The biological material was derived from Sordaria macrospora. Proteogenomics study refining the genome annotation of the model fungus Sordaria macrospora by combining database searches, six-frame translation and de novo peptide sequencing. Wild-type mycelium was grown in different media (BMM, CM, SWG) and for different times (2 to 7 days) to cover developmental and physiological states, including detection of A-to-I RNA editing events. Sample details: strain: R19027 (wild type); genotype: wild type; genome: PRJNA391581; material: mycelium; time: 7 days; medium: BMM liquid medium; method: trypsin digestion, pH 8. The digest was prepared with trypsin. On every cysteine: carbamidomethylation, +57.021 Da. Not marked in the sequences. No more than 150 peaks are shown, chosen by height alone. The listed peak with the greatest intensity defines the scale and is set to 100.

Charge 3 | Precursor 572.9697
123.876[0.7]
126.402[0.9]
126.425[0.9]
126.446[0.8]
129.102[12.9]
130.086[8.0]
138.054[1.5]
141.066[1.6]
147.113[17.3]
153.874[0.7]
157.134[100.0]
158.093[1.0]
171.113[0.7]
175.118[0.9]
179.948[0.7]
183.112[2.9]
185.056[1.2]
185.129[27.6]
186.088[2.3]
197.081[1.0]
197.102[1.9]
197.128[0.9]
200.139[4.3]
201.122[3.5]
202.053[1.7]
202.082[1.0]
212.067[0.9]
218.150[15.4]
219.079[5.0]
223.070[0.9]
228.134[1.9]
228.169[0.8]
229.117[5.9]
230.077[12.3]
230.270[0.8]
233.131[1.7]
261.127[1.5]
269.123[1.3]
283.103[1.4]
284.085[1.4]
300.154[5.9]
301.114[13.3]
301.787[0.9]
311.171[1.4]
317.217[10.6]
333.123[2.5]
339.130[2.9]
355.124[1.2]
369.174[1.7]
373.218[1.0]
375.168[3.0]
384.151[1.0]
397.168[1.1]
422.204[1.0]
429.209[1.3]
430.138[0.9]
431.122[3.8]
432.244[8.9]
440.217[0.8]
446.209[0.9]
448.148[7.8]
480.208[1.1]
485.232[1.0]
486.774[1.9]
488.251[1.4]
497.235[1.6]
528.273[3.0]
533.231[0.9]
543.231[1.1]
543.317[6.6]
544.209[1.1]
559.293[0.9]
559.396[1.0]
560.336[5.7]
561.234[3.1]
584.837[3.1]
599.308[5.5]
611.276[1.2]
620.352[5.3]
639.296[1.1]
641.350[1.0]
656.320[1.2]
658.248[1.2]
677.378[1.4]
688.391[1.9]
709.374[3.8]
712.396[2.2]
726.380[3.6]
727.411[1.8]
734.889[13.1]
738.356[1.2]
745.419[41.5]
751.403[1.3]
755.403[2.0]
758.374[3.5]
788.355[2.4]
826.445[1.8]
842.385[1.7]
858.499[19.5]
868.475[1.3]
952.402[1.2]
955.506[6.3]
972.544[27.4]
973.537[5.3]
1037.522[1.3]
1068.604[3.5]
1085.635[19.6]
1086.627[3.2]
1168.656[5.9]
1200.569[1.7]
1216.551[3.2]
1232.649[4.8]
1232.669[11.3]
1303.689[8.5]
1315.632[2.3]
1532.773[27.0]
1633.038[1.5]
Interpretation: ALDNAM(+15.99)LNIGQKDVAK (confident)
Mods: oxidation on M6
Calculated monoisotopic mass: 1715.8876 Da
Share of listed intensity explained: 78%
Protein: Alpha-1,4 glucan phosphorylase (SMACR_09126, A0A8S8ZGG3)
Neutral mass: 1715.887 Da
Order not fixed by the main ion series: A1-L2
Explained peaks:
| m/z | ion |
|---|---|
| 129.102 | y1-H2O |
| 130.086 | y1-NH3 |
| 147.113 | y1 |
| 157.134 | a2 |
| 158.093 | internal NA-CO |
| 171.113 | internal IG |
| 185.129 | b2 |
| 186.088 | internal NA |
| 200.139 | y2-H2O |
| 201.122 | y2-NH3 |
| 202.082 | internal DN-CO |
| 218.150 | y2 |
| 219.079 | internal AM(+15.99) |
| 228.134 | internal LN |
| 229.117 | internal LD |
| 230.077 | internal DN |
| 233.131 | internal M(+15.99)L-CO |
| 261.127 | internal M(+15.99)L |
| 300.154 | b3 |
| 301.114 | internal DNA |
| 317.217 | y3 |
| 333.123 | internal NAM(+15.99) |
| 373.218 | y7²⁺ |
| 375.168 | internal M(+15.99)LN |
| 397.168 | b4-NH3 |
| 429.209 | internal GQKD |
| 432.244 | y4 |
| 448.148 | internal DNAM(+15.99) |
| 485.232 | b5 |
| 486.774 | y9²⁺ |
| 488.251 | internal M(+15.99)LNI |
| 543.317 | y10²⁺ |
| 560.336 | y5 |
| 677.378 | y13-CH4SO²⁺ |
| 688.391 | y6 |
| 709.374 | y13²⁺ |
| 727.411 | y7-H2O |
| 745.419 | y7 |
| 758.374 | y14-NH3²⁺ |
| 858.499 | y8 |
| 955.506 | y9-NH3 |
| 972.544 | y9 |
| 1068.604 | y10-NH3 |
| 1085.635 | y10 |
| 1232.669 | y11 |
| 1303.689 | y12 |
| 1532.773 | y14 |